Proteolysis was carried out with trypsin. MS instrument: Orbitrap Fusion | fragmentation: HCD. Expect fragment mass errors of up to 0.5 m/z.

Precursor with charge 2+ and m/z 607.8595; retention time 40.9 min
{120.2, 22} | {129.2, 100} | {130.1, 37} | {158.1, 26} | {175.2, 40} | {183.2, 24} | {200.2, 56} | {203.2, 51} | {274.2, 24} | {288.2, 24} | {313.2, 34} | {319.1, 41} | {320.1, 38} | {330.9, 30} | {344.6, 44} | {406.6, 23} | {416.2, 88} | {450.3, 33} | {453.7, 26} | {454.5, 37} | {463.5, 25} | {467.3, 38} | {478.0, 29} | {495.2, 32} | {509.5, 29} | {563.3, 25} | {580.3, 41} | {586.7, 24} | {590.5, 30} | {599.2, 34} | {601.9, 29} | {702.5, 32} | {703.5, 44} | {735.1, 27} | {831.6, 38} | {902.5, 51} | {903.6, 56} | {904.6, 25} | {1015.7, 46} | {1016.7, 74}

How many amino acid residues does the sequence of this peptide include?
Residue count: 11.

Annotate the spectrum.
  175.2 y1
  702.5 y6
  831.6 y7
  902.5 y8
  1015.7 y9
  200.2 b2
  313.2 b3
  158.1 y1-NH3
  183.2 b2-NH3
  599.2 precursor-H2O(2+)

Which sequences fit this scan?
- AKLAEAIELTR (99%)

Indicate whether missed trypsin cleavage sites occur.
1: after K2.

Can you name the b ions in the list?
b2 and b3.